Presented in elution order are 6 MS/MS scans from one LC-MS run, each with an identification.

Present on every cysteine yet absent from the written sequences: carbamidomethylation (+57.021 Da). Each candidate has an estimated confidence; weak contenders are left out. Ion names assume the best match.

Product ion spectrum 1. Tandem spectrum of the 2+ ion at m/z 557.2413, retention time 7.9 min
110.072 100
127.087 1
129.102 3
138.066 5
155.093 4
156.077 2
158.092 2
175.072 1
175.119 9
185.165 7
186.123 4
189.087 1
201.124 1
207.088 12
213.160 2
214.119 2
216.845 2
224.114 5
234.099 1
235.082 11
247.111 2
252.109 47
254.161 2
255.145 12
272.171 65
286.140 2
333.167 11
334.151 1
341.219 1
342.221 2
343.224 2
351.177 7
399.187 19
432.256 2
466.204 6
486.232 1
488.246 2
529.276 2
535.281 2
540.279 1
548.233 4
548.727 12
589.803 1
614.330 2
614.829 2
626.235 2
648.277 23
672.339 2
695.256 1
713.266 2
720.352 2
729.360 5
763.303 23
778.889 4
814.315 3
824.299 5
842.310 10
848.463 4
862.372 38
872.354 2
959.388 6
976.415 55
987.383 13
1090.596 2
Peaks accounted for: 175.12 is y1 +R, 272.17 is y2 +P, 488.25 is y4 +SE, 648.28 is y5 +C, 763.30 is y6 +D, 862.37 is y7 +V, 976.42 is y8 +N, 252.11 is b2 +HN, 351.18 is b3 +V, 466.20 is b4 +D, 626.24 is b5 +C, 713.27 is b6 +S, 842.31 is b7 +E, 158.09 is y1-NH3, 254.16 is y2-H2O, 255.15 is y2-NH3, 959.39 is y8-NH3, 234.10 is b2-H2O, 235.08 is b2-NH3, 333.17 is b3-H2O, 334.15 is b3-NH3, 695.26 is b6-H2O, 824.30 is b7-H2O, 224.11 is a2, 814.32 is a7, 548.23 is precursor-H2O^2, 548.73 is precursor-NH3^2, 186.12 is internal NV-CO, 214.12 is internal NV, 110.07 is imm H
Possible peptides:
1. HNVDCSEPR, 99%
Mass error: +1.0 ppm; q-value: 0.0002; Protein match: Lysine--tRNA ligase (A0A0F7SKV8); Location: 430-438; Protein's organism: Phaffia rhodozyma; Order not shown by the fragments: none

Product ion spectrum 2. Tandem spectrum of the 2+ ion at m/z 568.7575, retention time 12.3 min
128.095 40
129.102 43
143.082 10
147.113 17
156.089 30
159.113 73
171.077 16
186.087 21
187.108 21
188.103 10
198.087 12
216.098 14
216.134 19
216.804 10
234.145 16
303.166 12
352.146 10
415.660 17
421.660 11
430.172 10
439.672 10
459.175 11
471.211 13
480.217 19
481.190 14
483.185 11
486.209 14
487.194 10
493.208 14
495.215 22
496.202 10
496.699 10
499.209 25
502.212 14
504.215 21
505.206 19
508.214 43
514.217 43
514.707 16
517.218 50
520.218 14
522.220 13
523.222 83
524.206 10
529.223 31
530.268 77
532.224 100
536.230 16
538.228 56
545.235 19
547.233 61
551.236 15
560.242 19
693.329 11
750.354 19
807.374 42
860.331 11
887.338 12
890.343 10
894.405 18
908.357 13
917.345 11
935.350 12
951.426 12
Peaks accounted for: 530.27 is y5, 693.33 is y6 +Y, 750.35 is y7 +G, 807.37 is y8 +G, 894.41 is y9 +S, 951.43 is y10 +G, 186.09 is b3 +GGA, 560.24 is precursor-NH3^2
Possible peptides:
1. GGAGSGGYPGNSR, 90%
Mass error: -0.2 ppm; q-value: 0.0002; Protein match: non-specific serine/threonine protein kinase (A0A0F7SG22); Location: 144-156; Protein's organism: Phaffia rhodozyma; Order not shown by the fragments: G1-A3, P9-R13

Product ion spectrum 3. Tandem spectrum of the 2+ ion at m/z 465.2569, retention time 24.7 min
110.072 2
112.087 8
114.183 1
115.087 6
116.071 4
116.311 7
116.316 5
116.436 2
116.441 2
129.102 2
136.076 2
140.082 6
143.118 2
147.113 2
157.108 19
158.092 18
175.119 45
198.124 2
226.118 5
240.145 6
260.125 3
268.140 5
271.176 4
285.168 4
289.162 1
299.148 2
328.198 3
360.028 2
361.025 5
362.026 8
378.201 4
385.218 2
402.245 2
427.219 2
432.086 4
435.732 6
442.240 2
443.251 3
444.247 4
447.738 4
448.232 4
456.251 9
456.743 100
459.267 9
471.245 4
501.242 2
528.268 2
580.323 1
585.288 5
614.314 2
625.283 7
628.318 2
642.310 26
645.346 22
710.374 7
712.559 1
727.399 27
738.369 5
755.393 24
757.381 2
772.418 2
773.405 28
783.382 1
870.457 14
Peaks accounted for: 175.12 is y1 +R, 402.25 is y4 +GGL, 459.27 is y5 +G, 645.35 is y6 +W, 773.41 is y7 +Q, 285.17 is b2 +RQ, 471.25 is b3 +W, 528.27 is b4 +G, 585.29 is b5 +G, 642.31 is b6 +G, 755.39 is b7 +L, 378.20 is b7^2, 157.11 is y1-H2O, 158.09 is y1-NH3, 271.18 is y2-NH3, 328.20 is y3-NH3, 385.22 is y4-NH3, 442.24 is y5-NH3, 628.32 is y6-NH3, 268.14 is b2-NH3, 625.28 is b6-NH3, 738.37 is b7-NH3, 443.25 is a3, 614.31 is a6, 727.40 is a7, 456.25 is precursor-H2O^2, 456.74 is precursor-NH3^2, 112.09 is imm R-NH3
Possible peptides:
1. RQWGGGLR, 99%
Mass error: +0.1 ppm; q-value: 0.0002; Protein match: 60S ribosomal protein L8 (A0A0F7SPL4); Location: 234-241; Protein's organism: Phaffia rhodozyma; Order not shown by the fragments: none

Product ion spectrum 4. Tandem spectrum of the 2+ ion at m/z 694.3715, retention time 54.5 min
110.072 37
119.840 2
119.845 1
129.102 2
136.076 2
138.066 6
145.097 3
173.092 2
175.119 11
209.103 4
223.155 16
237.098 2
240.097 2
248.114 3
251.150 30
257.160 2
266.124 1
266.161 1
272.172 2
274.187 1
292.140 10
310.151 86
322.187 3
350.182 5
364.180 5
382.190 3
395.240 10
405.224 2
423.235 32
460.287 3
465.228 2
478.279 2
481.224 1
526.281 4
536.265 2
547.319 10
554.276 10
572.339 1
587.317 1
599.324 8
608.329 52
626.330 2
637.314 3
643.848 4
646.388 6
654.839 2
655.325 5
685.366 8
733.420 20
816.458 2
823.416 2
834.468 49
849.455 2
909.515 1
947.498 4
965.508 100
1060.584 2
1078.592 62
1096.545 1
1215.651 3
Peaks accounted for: 175.12 is y1 +R, 274.19 is y2 +V, 460.29 is y4 +SV, 547.32 is y5 +S, 646.39 is y6 +V, 733.42 is y7 +S, 834.47 is y8 +T, 965.51 is y9 +M, 1078.59 is y10 +L, 1215.65 is y11 +H, 608.33 is y11^2, 643.85 is y12^2 +A, 173.09 is b2 +TA, 310.15 is b3 +H, 423.24 is b4 +L, 554.28 is b5 +M, 655.33 is b6 +T, 257.16 is y2-NH3, 816.46 is y8-H2O, 947.50 is y9-H2O, 1060.58 is y10-H2O, 599.32 is y11-H2O^2, 292.14 is b3-H2O, 405.22 is b4-H2O, 536.27 is b5-H2O, 637.31 is b6-H2O, 823.42 is b8-H2O, 1096.55 is b11-H2O, 145.10 is a2, 395.24 is a4, 526.28 is a5, 685.37 is precursor-H2O^2, 209.10 is internal AH, 223.16 is internal HL-CO, 251.15 is internal HL, 322.19 is internal AHL, 382.19 is internal HLM, 110.07 is imm H
Possible peptides:
1. TAHLMTSVSSVVR, 99%
Mass error: -0.4 ppm; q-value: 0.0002; Protein match: U3 small nucleolar RNA-associated protein 22 (A0A0F7SLN9); Location: 589-601; Protein's organism: Phaffia rhodozyma; Order not shown by the fragments: S10-V11

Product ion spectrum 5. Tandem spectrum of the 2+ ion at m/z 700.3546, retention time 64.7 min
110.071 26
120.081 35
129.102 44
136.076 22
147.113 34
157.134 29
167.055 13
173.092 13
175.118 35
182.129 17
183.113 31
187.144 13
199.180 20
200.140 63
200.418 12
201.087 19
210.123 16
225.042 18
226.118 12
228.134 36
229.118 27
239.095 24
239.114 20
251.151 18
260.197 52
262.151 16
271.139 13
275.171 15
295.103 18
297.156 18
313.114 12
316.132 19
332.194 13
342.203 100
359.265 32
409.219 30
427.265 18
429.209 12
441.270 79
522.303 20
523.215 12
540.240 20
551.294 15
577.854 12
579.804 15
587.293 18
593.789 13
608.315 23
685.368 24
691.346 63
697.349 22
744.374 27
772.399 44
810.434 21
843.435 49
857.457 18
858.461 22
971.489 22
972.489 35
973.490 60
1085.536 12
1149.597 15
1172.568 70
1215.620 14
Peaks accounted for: 175.12 is y1 +R, 262.15 is y2 +S, 409.22 is y3 +F, 522.30 is y4 +L, 685.37 is y5 +Y, 772.40 is y6 +S, 843.44 is y7 +A, 971.49 is y8 +Q, 1085.54 is y9 +N, 1172.57 is y10 +S, 228.13 is b2 +QV, 429.21 is b4 +SN, 210.12 is b2-H2O, 297.16 is b3-H2O, 540.24 is b5-NH3, 200.14 is a2, 691.35 is precursor-H2O^2, 120.08 is imm F, 136.08 is imm Y
Possible peptides:
1. QVSNQASYLFSR, 99%
Mass error: +3.9 ppm; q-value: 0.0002; Protein match: U3 small nucleolar RNA-associated protein 10 (A0A0F7SYG8); Location: 25-36; Protein's organism: Phaffia rhodozyma; Order not shown by the fragments: Q1-V2

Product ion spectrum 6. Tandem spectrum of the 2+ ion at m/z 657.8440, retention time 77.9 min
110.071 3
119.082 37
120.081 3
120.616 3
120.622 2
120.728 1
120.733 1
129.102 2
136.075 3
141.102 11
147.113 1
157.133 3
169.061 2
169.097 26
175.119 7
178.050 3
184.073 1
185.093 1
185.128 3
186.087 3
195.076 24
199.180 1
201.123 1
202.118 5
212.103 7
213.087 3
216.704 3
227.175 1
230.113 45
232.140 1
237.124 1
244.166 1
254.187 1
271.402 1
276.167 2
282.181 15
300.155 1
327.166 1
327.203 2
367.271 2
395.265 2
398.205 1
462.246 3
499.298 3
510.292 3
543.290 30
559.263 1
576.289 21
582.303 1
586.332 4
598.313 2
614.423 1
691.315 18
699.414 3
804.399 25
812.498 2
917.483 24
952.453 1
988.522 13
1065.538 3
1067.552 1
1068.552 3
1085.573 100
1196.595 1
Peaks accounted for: 175.12 is y1 +R, 276.17 is y2 +T, 462.25 is y3 +W, 576.29 is y4 +N, 691.32 is y5 +D, 804.40 is y6 +L, 917.48 is y7 +L, 988.52 is y8 +A, 1085.57 is y9 +P, 543.29 is y9^2, 230.11 is b2 +TQ, 327.17 is b3 +P, 398.21 is b4 +A, 559.26 is y4-NH3, 1068.55 is y9-NH3, 1196.60 is y10-NH3, 598.31 is y10-H2O^2, 212.10 is b2-H2O, 213.09 is b2-NH3, 202.12 is a2, 141.10 is internal PA-CO, 157.13 is internal AL-CO, 169.10 is internal PA, 185.13 is internal AL, 199.18 is internal LL-CO, 227.18 is internal LL, 282.18 is internal PAL, 395.27 is internal PALL, 510.29 is internal PALLD
Possible peptides:
1. TQPALLDNWTR, 99%
Mass error: +0.5 ppm; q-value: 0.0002; Protein match: Predicted hydrolases or acyltransferases (Alpha/beta hydrolase superfamily) (A0A0F7STZ7); Location: 256-266; Protein's organism: Phaffia rhodozyma; Order not shown by the fragments: T1-Q2

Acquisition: The sample was taken from Phaffia rhodozyma. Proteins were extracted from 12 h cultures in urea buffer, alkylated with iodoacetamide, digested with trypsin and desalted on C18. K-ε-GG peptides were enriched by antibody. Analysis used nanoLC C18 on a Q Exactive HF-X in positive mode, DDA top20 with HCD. Experimental condition: strain: CBS 6938; genotype: wild type; material: cells; time: 12 h culture; extract: K-ε-GG ubiquitin remnant peptide enrichment. Cleaved with trypsin. Recorded with HCD fragmentation (instrument: Q Exactive HF-X).